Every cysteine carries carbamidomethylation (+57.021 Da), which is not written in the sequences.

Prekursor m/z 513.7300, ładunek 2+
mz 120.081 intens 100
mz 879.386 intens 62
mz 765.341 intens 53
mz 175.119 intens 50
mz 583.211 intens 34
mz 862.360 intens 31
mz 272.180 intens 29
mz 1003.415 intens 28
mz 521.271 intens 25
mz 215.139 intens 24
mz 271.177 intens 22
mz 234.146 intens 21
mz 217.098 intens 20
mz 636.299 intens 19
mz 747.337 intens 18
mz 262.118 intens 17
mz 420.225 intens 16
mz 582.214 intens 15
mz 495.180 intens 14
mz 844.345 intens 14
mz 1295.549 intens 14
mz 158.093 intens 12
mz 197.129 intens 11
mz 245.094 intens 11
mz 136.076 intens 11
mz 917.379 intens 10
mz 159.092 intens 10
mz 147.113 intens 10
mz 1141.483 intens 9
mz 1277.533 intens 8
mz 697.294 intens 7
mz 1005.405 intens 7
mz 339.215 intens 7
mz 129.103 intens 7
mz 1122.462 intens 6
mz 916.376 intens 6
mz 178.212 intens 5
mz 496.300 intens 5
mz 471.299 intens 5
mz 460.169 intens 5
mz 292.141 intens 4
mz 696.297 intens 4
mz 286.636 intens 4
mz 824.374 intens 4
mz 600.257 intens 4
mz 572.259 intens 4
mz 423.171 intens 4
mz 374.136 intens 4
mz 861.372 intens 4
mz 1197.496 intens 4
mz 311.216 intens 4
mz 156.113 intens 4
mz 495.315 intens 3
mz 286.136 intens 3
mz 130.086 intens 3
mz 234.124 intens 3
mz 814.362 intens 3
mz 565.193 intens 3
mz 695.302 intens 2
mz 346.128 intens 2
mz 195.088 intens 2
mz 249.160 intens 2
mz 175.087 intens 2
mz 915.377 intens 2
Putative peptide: FNEDTWSK (0.99)
Molecular formula: C46H63N11O16; Calculated mass: 1025.4454 Da; Error: +0.0 ppm; Matched intensity: 49%; Cleavages seen: 7 of 7; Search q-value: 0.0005
Peak annotations:
120.081 imm(F)
129.103 y1-H2O
130.086 y1-NH3
147.113 y1
159.092 imm(W)
234.124 a2
234.146 y2
245.094 b2-NH3
262.118 b2
374.136 b3-NH3
420.225 y3
460.169 NEDT internal
521.271 y4
636.299 y5
747.337 y6-H2O
765.341 y6
861.372 y7-H2O
862.360 y7-NH3
879.386 y7

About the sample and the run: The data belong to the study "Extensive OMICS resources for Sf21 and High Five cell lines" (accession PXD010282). Species listed for the study: Spodoptera frugiperda and Trichoplusia ni. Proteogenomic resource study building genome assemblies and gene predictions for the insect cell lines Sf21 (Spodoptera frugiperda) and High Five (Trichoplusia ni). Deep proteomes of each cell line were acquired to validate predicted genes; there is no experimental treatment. Experimental condition: strain: High Five; material: cells; extract: tryptic peptides, high pH reversed-phase prefractionated; method: MaxQuant Andromeda peak list, HCD FTMS. The proteins had been digested by trypsin. The peak lists were processed by MaxQuant, which moves fragments of known charge to their 1+ m/z.